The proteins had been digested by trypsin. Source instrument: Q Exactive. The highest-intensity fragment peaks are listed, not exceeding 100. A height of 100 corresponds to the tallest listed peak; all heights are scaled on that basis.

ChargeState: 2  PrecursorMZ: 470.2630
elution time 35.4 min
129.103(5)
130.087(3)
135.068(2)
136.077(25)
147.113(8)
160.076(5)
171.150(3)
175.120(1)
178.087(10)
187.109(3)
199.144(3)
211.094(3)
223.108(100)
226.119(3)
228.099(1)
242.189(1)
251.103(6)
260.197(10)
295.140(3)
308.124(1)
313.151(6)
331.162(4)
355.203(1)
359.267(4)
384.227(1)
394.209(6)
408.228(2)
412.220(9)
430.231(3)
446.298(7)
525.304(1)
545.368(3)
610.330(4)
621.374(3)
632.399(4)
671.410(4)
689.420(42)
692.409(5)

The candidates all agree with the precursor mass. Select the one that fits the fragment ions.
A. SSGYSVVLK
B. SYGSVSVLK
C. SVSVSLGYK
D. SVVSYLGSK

B, sequence SYGSVSVLK.

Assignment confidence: 99%
Peak identities: y_1 +K (147.113), y_2 +L (260.197), y_3 +V (359.267), y_4 +S (446.298), y_5 +V (545.368), y_6 +S (632.399), y_7 +G (689.420), b_2 +SY (251.103), b_3 +G (308.124), y_1-H2O (129.103), y_1-NH3 (130.087), y_2-H2O (242.189), y_7-H2O (671.410), a_2 (223.108), internal-SV (187.109), internal-GSVS (331.162), Y immonium (136.077)